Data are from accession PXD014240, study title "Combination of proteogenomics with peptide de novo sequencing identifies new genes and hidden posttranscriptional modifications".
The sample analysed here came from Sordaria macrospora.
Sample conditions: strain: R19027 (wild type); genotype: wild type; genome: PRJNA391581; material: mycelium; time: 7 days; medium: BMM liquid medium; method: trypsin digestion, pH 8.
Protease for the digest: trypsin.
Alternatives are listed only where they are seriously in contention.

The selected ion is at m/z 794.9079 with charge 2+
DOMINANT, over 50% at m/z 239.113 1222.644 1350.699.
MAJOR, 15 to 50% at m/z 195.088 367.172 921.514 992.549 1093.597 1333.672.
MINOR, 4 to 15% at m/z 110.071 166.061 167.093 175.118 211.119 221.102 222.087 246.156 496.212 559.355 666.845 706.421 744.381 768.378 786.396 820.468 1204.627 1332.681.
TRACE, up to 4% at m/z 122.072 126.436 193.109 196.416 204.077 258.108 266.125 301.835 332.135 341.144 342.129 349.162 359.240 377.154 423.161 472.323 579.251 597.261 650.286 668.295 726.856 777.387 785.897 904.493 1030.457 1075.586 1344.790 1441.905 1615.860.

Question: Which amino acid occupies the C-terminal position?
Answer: R = arginine.

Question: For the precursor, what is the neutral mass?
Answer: A neutral mass of 1587.801 Da follows from (m/z − 1.00728) × 2.

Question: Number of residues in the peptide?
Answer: Peptide length = 14 residues.

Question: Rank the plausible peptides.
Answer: THQETATNFSLIAR, 0.99

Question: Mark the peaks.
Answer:
* 1350.699 = y12
* 239.113 = b2
* 1222.644 = y11
* 1093.597 = y10
* 992.549 = y9
* 1333.672 = y12-NH3
* 367.172 = b3
* 921.514 = y8
* 1332.681 = y12-H2O
* 496.212 = b4
* 820.468 = y7
* 744.381 = y13++
* 786.396 = precursor-NH3++
* 211.119 = a2
* 110.071 = Imm-H
* 175.118 = y1
* 559.355 = y5
* 1204.627 = y11-H2O
* 706.421 = y6
* 246.156 = y2
* 221.102 = b2-H2O
* 666.845 = y12-H2O++
* 266.125 = int HQ
* 785.897 = precursor-H2O++
* 597.261 = b5
* 359.240 = y3
* 258.108 = int QE
* 579.251 = b5-H2O
* 668.295 = b6
* 1075.586 = y10-H2O
* 349.162 = b3-H2O
* 650.286 = b6-H2O
* 472.323 = y4
* 904.493 = y8-NH3
* 1030.457 = b9